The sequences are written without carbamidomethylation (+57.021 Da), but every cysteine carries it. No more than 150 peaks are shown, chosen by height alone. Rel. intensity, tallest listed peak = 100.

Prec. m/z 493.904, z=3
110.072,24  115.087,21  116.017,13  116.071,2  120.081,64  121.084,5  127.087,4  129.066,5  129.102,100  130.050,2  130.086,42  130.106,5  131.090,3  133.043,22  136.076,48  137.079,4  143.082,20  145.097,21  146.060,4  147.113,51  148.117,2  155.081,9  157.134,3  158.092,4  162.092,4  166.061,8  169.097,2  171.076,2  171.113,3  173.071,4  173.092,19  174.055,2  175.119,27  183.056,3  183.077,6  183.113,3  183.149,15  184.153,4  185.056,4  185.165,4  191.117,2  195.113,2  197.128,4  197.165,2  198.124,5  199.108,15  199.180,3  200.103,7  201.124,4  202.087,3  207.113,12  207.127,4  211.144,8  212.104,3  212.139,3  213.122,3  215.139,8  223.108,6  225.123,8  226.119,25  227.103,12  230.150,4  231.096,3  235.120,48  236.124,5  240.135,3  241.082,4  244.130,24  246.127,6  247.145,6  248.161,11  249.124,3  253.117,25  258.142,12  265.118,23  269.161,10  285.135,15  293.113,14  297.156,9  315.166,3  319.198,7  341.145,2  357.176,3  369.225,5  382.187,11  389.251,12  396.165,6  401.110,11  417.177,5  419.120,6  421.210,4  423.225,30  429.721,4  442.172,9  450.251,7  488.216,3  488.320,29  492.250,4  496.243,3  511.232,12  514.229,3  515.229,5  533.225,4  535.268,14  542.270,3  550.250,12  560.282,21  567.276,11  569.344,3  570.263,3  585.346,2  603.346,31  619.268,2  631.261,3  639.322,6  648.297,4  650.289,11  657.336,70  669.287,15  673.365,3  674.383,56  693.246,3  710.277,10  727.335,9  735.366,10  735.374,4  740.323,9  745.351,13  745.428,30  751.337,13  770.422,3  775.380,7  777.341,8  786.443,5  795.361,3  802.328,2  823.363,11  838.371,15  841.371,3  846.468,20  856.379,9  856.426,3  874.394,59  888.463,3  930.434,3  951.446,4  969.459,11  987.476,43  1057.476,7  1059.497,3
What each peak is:
110.07	imm(H)
120.08	imm(F)
121.08	imm(F) 13C
129.10	y1-H2O
130.09	y1-NH3
130.11	y1-H2O 13C
131.09	y1-NH3 13C
133.04	imm(C(cam))
136.08	imm(Y)
137.08	imm(Y) 13C
147.11	y1
148.12	y1 13C
258.14	y2-H2O
382.19	internal PHF
401.11	internal EEC-H2O
419.12	internal EEC
421.21	b3
423.23	y3
511.23	internal PHFE
533.23	b4-NH3
542.27	y4-H2O
550.25	b4
560.28	y4
639.32	y5-H2O
657.34	y5
710.28	b5
770.42	y6
823.36	b6
1057.48	b8
1059.50	y8
Peptide: KYEECIPHFEK [0.99]
Molecular formula: C67H98N16O20S
Matched intensity: 35%
Bond coverage: 7 of 10
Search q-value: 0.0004
Precursor neutral mass: 1478.690 Da
Order taken from the database: K1-E3, F9-E10

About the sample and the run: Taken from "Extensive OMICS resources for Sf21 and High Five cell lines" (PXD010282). Species in the dataset: Spodoptera frugiperda and Trichoplusia ni. The sample: strain: Sf21; material: cells; extract: tryptic peptides, high pH reversed-phase prefractionated; method: MaxQuant Andromeda peak list, HCD FTMS. enzyme=trypsin. Multiply charged fragments may be listed at their singly charged m/z, since the data were charge-deconvoluted.